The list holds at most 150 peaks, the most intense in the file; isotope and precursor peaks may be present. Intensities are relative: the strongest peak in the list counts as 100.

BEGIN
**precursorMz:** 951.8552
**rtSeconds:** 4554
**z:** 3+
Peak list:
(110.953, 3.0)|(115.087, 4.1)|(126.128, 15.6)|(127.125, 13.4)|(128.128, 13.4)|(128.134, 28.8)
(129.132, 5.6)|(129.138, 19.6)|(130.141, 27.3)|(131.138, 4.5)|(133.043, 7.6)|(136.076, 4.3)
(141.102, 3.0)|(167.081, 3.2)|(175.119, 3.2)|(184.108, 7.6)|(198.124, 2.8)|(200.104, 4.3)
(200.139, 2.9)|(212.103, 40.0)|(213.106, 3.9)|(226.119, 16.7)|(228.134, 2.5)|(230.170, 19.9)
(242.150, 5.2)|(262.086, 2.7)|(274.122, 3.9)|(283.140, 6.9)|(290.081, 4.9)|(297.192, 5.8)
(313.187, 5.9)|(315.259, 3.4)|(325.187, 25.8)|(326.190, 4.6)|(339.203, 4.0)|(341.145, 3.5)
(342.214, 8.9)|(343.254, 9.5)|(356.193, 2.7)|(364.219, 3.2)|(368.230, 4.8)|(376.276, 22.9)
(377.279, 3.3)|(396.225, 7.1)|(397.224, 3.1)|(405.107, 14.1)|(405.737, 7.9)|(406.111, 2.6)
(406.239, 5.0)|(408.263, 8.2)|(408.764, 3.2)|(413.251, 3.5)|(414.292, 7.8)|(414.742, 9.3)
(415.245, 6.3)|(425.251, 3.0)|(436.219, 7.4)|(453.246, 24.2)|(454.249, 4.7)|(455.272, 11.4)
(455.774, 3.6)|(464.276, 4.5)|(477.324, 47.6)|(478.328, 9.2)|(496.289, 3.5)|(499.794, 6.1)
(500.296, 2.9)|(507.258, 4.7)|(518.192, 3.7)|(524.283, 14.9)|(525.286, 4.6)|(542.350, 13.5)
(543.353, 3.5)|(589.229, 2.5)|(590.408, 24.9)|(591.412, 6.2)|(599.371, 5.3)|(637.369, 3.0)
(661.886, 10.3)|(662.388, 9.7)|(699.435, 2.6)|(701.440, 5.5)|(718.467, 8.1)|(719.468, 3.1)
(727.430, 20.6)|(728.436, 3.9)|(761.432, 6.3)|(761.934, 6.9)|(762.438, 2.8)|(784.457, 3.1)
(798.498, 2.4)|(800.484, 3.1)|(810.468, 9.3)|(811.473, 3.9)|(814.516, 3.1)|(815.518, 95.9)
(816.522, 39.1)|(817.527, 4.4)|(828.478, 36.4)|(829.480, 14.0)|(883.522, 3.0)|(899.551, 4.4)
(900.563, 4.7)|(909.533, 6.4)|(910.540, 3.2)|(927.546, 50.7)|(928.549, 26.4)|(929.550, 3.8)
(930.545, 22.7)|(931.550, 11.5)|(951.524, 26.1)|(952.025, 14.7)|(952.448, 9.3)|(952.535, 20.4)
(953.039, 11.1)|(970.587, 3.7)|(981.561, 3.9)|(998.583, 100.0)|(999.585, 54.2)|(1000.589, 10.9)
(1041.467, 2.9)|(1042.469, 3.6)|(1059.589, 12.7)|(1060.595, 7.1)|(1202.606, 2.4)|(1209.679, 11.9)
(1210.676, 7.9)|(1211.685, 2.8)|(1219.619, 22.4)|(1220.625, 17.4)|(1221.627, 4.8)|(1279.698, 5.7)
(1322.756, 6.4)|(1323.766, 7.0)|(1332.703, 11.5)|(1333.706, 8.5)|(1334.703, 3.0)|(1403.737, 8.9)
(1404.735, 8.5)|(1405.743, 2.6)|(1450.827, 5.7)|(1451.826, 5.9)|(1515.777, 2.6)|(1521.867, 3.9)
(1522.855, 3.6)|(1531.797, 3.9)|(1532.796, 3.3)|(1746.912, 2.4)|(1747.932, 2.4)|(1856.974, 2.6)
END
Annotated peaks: y1 +K[TMT6plex] at 376.276, y2 +T at 477.324, y3 +I at 590.408, y4 +Q at 718.467, y5 +P at 815.518, y5^2 at 408.263, y6 +D at 930.545, y7 +E at 1059.589, y8 +C[Carbamidomethyl] at 1219.619, y9 +L at 1332.703, y10 +A at 1403.737, y11 +Q at 1531.797, b1 +[TMT6plex]-I at 343.254, b2 +A at 414.292, b3 +Q at 542.350, b4 +G at 599.371, b5 +Q at 727.430, b6 +T at 828.478, b7 +V at 927.546, b8 +A at 998.583, b10 +PN at 1209.679, b11 +L at 1322.756, b12 +Q at 1450.827, b13 +A at 1521.867, y4-17 at 701.440, y5-17 at 798.498, b6-18 at 810.468, b7-18 at 909.533, b8-17 at 981.561, a1 at 315.259, a5 at 699.435, a6 at 800.484, a7 at 899.551, a8 at 970.587, int PN-28 at 184.108, int PQ-28 at 198.124, int AQ at 200.104, int NL-28 at 200.139, int PN at 212.103, int PQ at 226.119, int NL at 228.134, int LQ at 242.150, int C[Carbamidomethyl]E-28 at 262.086, int LC[Carbamidomethyl] at 274.122, int APN at 283.140, int C[Carbamidomethyl]E at 290.081, int LQA at 313.187, int PNL at 325.187, int PQI at 339.203, int DPQ at 341.145, int NLQ at 356.193, int APNL at 396.225, int C[Carbamidomethyl]ED at 405.107, int PNLQ at 453.246, int LC[Carbamidomethyl]ED at 518.192, int PNLQA at 524.283, int PNLQAL at 637.369, immonium C(cam) at 133.043, cleaved tag at 230.170, reporter at 126.128, reporter at 127.125, reporter at 128.128, reporter at 128.134, reporter at 129.132, reporter at 129.138, reporter at 130.141, reporter at 131.138, int PN isotope at 213.106, int PNL isotope at 326.190, y1 isotope at 377.279, int APNL isotope at 397.224, int C[Carbamidomethyl]ED isotope at 406.111, y5^2 isotope at 408.764, int PNLQ isotope at 454.249, y2 isotope at 478.328, int PNLQA isotope at 525.286, b3 isotope at 543.353, y3 isotope at 591.412, y4 isotope at 719.468, b5 isotope at 728.436, b6-18 isotope at 811.473, y5 isotope at 816.522, y5 2nd isotope at 817.527, b6 isotope at 829.480, a7 isotope at 900.563, b7-18 isotope at 910.540, b7 isotope at 928.549, b7 2nd isotope at 929.550, y6 isotope at 931.550, b8 isotope at 999.585, b8 2nd isotope at 1000.589, y7 isotope at 1060.595, b10 isotope at 1210.676, b10 2nd isotope at 1211.685, y8 isotope at 1220.625, y8 2nd isotope at 1221.627, b11 isotope at 1323.766, y9 isotope at 1333.706, y9 2nd isotope at 1334.703, y10 isotope at 1404.735, y10 2nd isotope at 1405.743, b12 isotope at 1451.826, b13 isotope at 1522.855, y11 isotope at 1532.796
Proposed sequence: [TMT6plex]-IAQGQTVAPNLQALC[Carbamidomethyl]EDPQITK[TMT6plex] 0.99
Modified residues: a TMT 6/10/11-plex tag on the N-terminus, carbamidomethylation on C15 and a TMT 6/10/11-plex tag on K22
Precursor mass error: -1.2 ppm
Matched intensity: 82%
Bond coverage: 20 of 21
From protein: 3'-5' exonuclease (Synpcc7942_0678, Q31QF9)
Protein positions: 62-83
Protein's organism: Synechococcus elongatus
Measured neutral mass: 2852.544 Da

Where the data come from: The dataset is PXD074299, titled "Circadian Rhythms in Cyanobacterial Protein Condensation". In terms of species, the sample is from Synechococcus elongatus PCC 7942 = FACHB-805. The sample: strain: PCC 7942; time: dawn; extract: soluble supernatant fraction. Enzymatic digestion was performed using trypsin. Recorded with HCD fragmentation (instrument: Orbitrap Fusion Lumos).